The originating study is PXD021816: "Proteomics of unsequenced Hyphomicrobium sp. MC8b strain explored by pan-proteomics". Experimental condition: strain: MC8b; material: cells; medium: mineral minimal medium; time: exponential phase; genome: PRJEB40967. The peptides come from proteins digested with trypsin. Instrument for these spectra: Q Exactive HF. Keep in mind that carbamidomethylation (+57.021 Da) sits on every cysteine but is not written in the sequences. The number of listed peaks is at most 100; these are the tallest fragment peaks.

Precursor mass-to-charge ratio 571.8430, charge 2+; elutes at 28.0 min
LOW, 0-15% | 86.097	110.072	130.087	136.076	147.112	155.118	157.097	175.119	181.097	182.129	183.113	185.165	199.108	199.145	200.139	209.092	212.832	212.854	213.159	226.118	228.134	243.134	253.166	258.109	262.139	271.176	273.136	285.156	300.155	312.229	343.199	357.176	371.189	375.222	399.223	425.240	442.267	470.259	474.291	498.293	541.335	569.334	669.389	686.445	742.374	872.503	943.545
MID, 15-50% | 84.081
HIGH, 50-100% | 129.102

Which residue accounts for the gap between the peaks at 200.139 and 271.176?
That is a gap of 71.037, so it matches alanine (A) (residue mass 71.037).

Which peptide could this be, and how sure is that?
AKAGEIVVIDK, 99%

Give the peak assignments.
84.081 = imm(K-NH3), 86.097 = imm(L/I), 129.102 = y1-H2O, 130.087 = y1-NH3, 147.112 = y1, 182.129 = b2-H2O, 183.113 = b2-NH3, 200.139 = b2, 253.166 = b3-H2O, 258.109 = AGE internal, 262.139 = y2, 271.176 = b3, 300.155 = GEI internal, 312.229 = IVV internal, 371.189 = AGEI internal, 375.222 = y3, 399.223 = GEIV internal, 474.291 = y4, 669.389 = b7, 686.445 = y6, 872.503 = y8, 943.545 = y9

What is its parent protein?
Large ribosomal subunit protein uL4 (rplD, N0B5B6, Hyphomicrobium denitrificans), residues 117 to 127.

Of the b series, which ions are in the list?
b2, b3 and b7.

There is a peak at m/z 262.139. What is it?
At m/z 262.139: y2, corresponding to the last 2 residues (DK), charge 1+.